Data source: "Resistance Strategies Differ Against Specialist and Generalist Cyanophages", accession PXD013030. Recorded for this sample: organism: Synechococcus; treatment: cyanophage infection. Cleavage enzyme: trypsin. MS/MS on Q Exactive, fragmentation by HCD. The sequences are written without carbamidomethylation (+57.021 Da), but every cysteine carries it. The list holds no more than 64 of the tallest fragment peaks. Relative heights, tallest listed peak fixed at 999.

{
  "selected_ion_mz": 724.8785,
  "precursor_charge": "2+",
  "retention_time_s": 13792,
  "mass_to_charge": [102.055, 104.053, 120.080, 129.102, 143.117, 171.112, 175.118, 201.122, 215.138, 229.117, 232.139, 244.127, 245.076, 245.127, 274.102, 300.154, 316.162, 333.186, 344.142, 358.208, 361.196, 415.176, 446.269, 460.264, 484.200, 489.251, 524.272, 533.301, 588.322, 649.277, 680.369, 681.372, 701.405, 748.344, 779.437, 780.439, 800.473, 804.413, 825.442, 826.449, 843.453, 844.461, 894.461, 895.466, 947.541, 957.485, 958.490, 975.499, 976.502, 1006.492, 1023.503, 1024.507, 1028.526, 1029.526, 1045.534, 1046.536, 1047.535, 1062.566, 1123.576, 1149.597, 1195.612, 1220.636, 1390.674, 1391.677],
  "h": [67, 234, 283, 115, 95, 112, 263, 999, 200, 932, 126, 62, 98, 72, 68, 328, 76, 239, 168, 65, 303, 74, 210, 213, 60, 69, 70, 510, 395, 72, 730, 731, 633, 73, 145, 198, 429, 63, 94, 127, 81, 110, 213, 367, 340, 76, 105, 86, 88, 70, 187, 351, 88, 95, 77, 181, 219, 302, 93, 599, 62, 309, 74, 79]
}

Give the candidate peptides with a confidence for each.
DLASDFVLQVWR (prob. 99%)

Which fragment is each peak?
{"175.12": "y1", "361.20": "y2", "460.26": "y3", "588.32": "y4", "701.41": "y5", "800.47": "y6", "947.54": "y7", "1062.57": "y8", "1149.60": "y9", "1220.64": "y10", "229.12": "b2", "300.15": "b3", "649.28": "b6", "748.34": "b7", "1045.53": "y8-NH3", "484.20": "b5-H2O", "201.12": "a2", "274.10": "internal ASD", "120.08": "immonium F"}

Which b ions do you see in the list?
b2, b3, b6 and b7.

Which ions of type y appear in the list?
y1, y2, y3, y4, y5, y6, y7, y8, y9 and y10.

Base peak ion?
m/z 201.122: a2, the first 2 residues (DL), charge 1+, minus CO.